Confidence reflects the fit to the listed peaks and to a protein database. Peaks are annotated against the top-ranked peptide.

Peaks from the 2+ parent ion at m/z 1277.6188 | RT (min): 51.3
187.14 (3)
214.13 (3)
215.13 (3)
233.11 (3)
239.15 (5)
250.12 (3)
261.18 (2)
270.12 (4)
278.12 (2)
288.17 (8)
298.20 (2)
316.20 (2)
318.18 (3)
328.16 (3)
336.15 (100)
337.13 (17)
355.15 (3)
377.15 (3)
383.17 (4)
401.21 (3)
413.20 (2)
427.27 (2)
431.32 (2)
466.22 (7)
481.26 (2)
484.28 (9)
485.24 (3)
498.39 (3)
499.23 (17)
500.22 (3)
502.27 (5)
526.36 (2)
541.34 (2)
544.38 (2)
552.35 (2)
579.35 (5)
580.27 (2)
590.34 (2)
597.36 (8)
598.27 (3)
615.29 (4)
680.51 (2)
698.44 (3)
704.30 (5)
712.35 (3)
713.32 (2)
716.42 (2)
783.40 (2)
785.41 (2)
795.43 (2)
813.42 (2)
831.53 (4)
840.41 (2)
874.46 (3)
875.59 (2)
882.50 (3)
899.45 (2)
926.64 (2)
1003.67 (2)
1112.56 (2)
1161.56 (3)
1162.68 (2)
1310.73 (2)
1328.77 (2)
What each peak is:
ion	m/z
y3	336.15
y4	499.23
b5-H2O	484.28
b6-H2O	597.36
b3	288.17
y2	239.15
b5	502.27
b3-H2O	270.12
b4-H2O	383.17
b6	615.29
b8	831.53
y4 M+1	500.22
b4	401.21
y3-H2O	318.18
b7-H2O	698.44
y6	712.35
b2	187.14
b7	716.42
b9-H2O	926.64
b8-H2O	813.42
y4-H2O	481.26
First choice: ADTITITDLNGTEGLNNVVNYPGY, fairly high
Mods: none; Chemical formula: C111H172N28O41; Monoisotopic mass: 2553.2235 Da; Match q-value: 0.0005; From protein: Peptidase domain protein (Ccel_2583, B8I6R9); Position in protein: 344-367; Cleavage: one end was not made by the enzyme; Order not shown by the fragments: A1-D2, L9-V18, V19-N20, G23-Y24

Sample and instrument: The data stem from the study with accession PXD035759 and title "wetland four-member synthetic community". The sample: organism: Ruminiclostridium cellulolyticum + Desulfovibrio vulgaris + Methanospirillum hungatei + Methanosaeta concilii; strain: H10 + Hildenborough + JF-1 + GP6; material: cells (quad-culture cell pellet); medium: modified VM medium with 10 g/L cellulose. Proteolysis was carried out with trypsin. For these measurements the instrument was LTQ Orbitrap Elite and fragmentation was done by HCD. Fragment m/z values are accurate only to about 0.5.